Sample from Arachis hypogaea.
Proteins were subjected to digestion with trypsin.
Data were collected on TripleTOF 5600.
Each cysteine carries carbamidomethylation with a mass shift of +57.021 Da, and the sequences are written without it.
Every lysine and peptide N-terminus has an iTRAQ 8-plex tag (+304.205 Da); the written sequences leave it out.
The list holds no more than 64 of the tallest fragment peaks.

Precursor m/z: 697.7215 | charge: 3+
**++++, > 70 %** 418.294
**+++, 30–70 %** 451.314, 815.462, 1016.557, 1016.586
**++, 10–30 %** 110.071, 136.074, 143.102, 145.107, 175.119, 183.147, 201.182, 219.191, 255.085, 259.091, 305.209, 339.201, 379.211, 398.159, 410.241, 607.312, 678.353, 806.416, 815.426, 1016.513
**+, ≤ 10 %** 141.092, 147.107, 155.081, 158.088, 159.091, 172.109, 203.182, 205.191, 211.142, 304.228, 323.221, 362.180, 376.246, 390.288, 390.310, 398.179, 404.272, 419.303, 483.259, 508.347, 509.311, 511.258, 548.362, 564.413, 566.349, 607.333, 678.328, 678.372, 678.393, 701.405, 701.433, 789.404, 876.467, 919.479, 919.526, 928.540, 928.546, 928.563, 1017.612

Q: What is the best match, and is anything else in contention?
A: LPGENLFPLQAVEFGR
Confidence: 0.99

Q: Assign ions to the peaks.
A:
- y1, 175.119
- y3, 379.211
- y5, 607.312
- y6, 678.353
- y7, 806.416
- y9, 1016.557
- b1, 418.294
- b4, 701.405
- b5, 815.462
- b6, 928.540
- y3-NH3, 362.180
- y7-NH3, 789.404
- internal PLQ, 339.201
- internal PLQA, 410.241
- internal PLQAV, 509.311

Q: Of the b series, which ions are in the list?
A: b1, b4, b5 and b6.